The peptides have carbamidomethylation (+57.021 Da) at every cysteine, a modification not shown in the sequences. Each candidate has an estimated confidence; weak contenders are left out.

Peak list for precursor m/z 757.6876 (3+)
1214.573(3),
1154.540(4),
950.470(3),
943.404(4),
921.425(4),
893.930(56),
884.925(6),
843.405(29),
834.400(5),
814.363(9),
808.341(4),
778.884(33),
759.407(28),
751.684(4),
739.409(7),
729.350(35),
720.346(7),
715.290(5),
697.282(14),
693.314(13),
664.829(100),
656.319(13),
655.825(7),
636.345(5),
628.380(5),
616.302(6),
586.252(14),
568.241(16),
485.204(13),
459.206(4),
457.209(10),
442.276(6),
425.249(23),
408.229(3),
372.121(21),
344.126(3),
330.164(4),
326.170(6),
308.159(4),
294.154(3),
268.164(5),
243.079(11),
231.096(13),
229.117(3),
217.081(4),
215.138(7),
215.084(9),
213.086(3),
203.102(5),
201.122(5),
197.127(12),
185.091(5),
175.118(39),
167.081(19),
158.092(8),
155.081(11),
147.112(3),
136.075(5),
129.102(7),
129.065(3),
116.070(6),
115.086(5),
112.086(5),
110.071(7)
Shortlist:
1. EME[Dehydrated]ITEVEPPGRLDSSTQDR, about even
2. E[Dehydrated]MEITEVEPPGRLDSSTQDR, about even
Positional isomers that this scan does not fully resolve.
Ion assignments for the leading candidate: y1 (175.12), y6 (693.31), y7 (808.34), y8 (921.43), y11^2+ (616.30), y12^2+ (664.83), y13^2+ (729.35), y14^2+ (778.88), y15^2+ (843.41), y16^2+ (893.93), y17^2+ (950.47), b3 (372.12), b4 (485.20), b5 (586.25), b6 (715.29), b7 (814.36), b8 (943.40), y1-NH3 (158.09), y11-NH3 (1214.57), y12-H2O^2+ (655.83), y12-NH3^2+ (656.32), y13-H2O^2+ (720.35), y15-H2O^2+ (834.40), y16-H2O^2+ (884.93), b2-H2O (243.08), b5-H2O (568.24), b6-H2O (697.28), a3 (344.13), a4 (457.21), prec-H2O^3+ (751.68), int PG (155.08), int IT-H2O (197.13), int EV-CO (201.12), int TE-CO (203.10), int TE-H2O (213.09), int IT (215.14), int EV (229.12), int TE (231.10), int E[Dehydrated]IT-H2O (308.16), int E[Dehydrated]IT (326.17), int TEV (330.16), int TEVE (459.21), int PPGRLD (636.35), immonium R-NH3 (112.09)

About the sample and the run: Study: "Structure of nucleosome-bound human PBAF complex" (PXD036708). This sample is of Homo sapiens origin. Recorded for this sample: strain: Expi293F; material: purified recombinant PBAF complex bound to acetylated nucleosome; treatment: DSS cross-linking with ADP-BeF3. The peptides result from digestion with trypsin. The instrument was Q Exactive, and the fragmentation method was HCD.